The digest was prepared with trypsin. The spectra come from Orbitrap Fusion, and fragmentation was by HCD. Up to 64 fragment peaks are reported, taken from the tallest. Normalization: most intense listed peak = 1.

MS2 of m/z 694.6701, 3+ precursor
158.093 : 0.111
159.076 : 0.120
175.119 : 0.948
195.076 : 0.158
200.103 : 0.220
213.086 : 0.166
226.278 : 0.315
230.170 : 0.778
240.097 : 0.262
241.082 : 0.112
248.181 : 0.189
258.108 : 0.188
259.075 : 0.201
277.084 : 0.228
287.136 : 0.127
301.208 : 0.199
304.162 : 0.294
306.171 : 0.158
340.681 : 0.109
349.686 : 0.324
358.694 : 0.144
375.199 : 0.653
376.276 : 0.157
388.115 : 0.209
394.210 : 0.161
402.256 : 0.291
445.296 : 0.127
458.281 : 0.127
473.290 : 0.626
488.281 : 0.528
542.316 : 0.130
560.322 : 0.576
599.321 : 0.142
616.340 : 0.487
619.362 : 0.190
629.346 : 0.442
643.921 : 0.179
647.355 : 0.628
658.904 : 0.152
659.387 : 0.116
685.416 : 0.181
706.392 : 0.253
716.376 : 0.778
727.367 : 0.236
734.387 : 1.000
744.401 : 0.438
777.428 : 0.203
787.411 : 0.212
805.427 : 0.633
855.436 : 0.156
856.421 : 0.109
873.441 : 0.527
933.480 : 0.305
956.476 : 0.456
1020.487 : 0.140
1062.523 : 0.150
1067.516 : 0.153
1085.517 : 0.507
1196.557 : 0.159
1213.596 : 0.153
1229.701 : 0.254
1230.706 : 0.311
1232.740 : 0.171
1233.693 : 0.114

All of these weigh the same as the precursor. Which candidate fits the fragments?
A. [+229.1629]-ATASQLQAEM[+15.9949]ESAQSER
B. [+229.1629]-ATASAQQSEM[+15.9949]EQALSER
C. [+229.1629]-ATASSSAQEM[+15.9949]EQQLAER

Pick C, [+229.1629]-ATASSSAQEM[+15.9949]EQQLAER. Matched b and y fragment ions: 6 for A, 6 for B and 17 for C.

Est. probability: 0.99
Fragment assignments: 158.09 [y1-NH3], 159.08 [int. AS], 175.12 [y1], 200.10 [int. AQ], 230.17 [whole tag], 240.10 [int. QE-H2O], 258.11 [int. QE], 259.08 [int. EM[+15.9949]-H2O], 277.08 [int. EM[+15.9949]], 287.14 [y2-NH3], 301.21 [b1], 304.16 [y2], 375.20 [y3], 402.26 [b2], 445.30 [a3], 473.29 [b3], 488.28 [y4], 542.32 [b4-H2O], 560.32 [b4], 599.32 [y5-NH3], 616.34 [y5], 619.36 [a5], 629.35 [b5-H2O], 647.36 [b5], 706.39 [a6], 716.38 [b6-H2O], 727.37 [y6-NH3], 734.39 [b6], 744.40 [y6], 777.43 [a7], 787.41 [b7-H2O], 805.43 [b7], 855.44 [y7-H2O], 856.42 [y7-NH3], 873.44 [y7], 933.48 [b8], 956.48 [y8-CH4SO], 1020.49 [y8], 1062.52 [b9], 1085.52 [y9-CH4SO]